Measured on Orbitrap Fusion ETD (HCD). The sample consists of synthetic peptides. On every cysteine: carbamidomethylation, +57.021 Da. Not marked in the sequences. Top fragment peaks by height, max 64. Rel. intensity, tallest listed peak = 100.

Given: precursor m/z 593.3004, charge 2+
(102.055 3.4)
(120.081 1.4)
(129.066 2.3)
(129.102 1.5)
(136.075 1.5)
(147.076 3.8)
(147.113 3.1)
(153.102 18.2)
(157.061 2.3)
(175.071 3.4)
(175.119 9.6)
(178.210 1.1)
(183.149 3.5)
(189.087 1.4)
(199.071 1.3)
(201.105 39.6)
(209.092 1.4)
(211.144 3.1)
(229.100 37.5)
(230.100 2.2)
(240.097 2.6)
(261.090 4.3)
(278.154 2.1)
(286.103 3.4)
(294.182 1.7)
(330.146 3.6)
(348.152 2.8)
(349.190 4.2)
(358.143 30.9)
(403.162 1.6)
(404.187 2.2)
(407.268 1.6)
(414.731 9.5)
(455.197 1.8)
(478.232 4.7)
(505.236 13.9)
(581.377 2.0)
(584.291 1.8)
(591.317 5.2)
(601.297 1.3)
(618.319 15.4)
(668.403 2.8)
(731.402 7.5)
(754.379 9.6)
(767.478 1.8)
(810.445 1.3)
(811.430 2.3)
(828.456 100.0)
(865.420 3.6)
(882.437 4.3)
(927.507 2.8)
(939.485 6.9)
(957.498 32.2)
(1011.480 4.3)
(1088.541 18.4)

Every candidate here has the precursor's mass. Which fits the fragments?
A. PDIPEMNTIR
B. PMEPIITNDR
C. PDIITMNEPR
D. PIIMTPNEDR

Final answer: B, PMEPIITNDR.

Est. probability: 99%
Ion assignments: 102.055 (immonium E), 175.119 (y1), 183.149 (int. PI-CO), 201.105 (a2), 211.144 (int. PI), 229.100 (b2), 230.100 (b2+i), 261.090 (int. ME), 330.146 (a3), 358.143 (b3), 404.187 (y3), 414.731 (y7^2), 455.197 (b4), 505.236 (y4), 584.291 (precursor-H2O^2), 601.297 (y5-NH3), 618.319 (y5), 731.402 (y6), 810.445 (y7-H2O), 811.430 (y7-NH3), 828.456 (y7), 939.485 (y8-H2O), 957.498 (y8), 1011.480 (b9), 1088.541 (y9)